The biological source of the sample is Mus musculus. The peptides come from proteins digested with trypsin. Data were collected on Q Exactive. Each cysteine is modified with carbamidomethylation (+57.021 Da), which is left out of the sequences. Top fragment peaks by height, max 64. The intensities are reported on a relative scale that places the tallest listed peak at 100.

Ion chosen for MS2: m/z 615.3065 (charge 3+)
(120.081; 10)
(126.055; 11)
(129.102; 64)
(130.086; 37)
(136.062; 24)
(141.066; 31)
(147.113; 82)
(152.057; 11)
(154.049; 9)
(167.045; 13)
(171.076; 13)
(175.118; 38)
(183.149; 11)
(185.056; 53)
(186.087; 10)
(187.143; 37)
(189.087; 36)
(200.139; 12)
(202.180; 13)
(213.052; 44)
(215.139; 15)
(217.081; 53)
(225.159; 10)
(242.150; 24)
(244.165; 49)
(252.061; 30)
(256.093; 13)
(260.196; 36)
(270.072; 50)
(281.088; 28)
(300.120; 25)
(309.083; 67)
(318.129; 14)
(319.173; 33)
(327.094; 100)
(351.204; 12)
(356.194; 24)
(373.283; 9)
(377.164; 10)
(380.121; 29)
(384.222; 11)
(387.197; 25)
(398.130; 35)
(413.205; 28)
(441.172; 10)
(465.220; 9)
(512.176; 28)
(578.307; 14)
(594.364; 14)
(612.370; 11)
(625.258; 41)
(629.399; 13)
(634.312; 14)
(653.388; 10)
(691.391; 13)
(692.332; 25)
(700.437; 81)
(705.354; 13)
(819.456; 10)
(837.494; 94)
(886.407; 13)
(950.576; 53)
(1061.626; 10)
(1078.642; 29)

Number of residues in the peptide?
Number of residues: 17.

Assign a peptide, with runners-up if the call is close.
AS[+79.9663]DGGANIQLHAQQLLK (confidence 0.99)

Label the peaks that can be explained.
y1 (147.113); y2 (260.196); y3 (373.283); y3^2 (187.143); y5 (629.399); y6 (700.437); y7 (837.494); y8 (950.576); y9 (1078.642); y11^2 (653.388); y1-18 (129.102); y1-17 (130.086); y5-17 (612.370); y9-17 (1061.626); b2-98 (141.066); b3-98 (256.093); b6-98 (441.172); int(GGA) (186.087); int(NIQ) (356.194); int(HAQQ) (465.220)

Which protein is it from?
Serine/threonine-protein kinase SIK3 (Sik3, Q6P4S6), residues 550 to 566.

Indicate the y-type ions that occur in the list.
y1, y2, y3, y5, y6, y7, y8, y9 and y11.